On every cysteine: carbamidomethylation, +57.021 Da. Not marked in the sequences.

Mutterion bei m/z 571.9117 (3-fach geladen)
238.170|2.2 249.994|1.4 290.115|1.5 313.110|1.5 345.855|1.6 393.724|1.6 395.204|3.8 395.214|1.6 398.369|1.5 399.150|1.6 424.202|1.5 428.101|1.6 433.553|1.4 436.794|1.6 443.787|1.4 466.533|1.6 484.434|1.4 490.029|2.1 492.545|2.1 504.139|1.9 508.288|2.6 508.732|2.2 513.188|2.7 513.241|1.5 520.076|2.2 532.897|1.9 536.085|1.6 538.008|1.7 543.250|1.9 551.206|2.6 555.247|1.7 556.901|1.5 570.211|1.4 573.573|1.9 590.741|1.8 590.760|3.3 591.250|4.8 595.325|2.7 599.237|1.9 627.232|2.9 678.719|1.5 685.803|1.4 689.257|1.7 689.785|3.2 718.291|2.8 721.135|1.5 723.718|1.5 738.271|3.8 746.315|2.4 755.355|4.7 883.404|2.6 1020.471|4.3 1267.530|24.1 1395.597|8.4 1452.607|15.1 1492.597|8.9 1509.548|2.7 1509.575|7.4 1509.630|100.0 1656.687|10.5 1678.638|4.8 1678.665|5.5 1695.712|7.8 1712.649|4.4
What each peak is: 1509.630: y13, 1267.530: y10, 1452.607: y12, 1656.687: y14, 1492.597: y13-NH3, 1395.597: y11, 755.355: y6, 1020.471: y8, 395.204: y3, 590.760: y9++, 689.785: y11-NH3++, 718.291: y12-NH3++, 513.188: internal QSCH, 595.325: y5, 508.288: y4, 551.206: b10-H2O++, 883.404: y7, 746.315: y13-H2O++
Top candidate: GFGGQSCHQCSLGYR
Posterior probability: 99%
Modified residues: only the fixed ones
Monoisotopic mass: 1712.7148 Da
Precursor error: -0.9 ppm
Matched intensity: 66%
Cleavages seen: 12 of 14
From protein: Laminin subunit alpha-1 (Lama1, P19137)
Position in protein: 1075-1089
Protein's organism: Mus musculus
Observed mass: 1712.713 Da
Stretches of unproven order: G13-R15

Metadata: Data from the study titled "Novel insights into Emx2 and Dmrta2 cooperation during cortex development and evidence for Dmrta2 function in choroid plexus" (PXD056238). Organism: Mus musculus. The protease here was trypsin. Instrument | timsTOF Pro.